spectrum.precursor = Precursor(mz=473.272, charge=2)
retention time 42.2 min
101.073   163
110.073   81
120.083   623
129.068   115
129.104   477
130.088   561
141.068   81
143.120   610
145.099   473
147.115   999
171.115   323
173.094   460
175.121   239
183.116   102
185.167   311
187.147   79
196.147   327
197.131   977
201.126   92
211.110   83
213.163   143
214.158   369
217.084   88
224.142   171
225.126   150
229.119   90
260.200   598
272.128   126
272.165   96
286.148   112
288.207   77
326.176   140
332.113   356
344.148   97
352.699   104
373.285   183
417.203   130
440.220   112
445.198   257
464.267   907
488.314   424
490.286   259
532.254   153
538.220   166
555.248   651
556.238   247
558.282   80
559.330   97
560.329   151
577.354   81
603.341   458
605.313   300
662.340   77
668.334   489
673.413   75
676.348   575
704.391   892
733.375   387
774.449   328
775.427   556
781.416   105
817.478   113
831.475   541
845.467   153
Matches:
1. QLTDDIIK	0.99
Modified residues: none; Elemental formula: C41H72N10O15; Calculated monoisotopic mass: 944.5179 Da; Share of listed intensity explained: 48%; Bond coverage: 7 of 7; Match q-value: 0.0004; Precursor neutral mass: 944.529 Da
Peak annotations:
  147.115 y1
  260.200 y2
  373.285 y3
  488.314 y4
  603.341 y5
  704.391 y6
  352.699 y6 2+
  817.478 y7
  129.104 y1-H2O
  130.088 y1-NH3
  224.142 b2-H2O
  225.126 b2-NH3
  326.176 b3-NH3
  440.220 b4-H2O
  555.248 b5-H2O
  668.334 b6-H2O
  781.416 b7-H2O
  101.073 a1
  214.158 a2
  464.267 precursor-H2O 2+
  201.126 internal-DI-CO
  217.084 internal-TD
  229.119 internal-DI
  332.113 internal-TDD
  344.148 internal-DDI
  445.198 internal-LTDD

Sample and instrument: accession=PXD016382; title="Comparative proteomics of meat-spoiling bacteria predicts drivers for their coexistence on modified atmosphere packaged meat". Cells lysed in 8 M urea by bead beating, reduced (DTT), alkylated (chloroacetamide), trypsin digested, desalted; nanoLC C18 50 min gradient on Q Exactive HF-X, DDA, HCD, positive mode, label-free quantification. Sample details: material: bacterial cells; medium: meat simulation medium; time: exponential growth phase. Digestion: trypsin. Instrument = Q Exactive HF-X; fragmentation = HCD.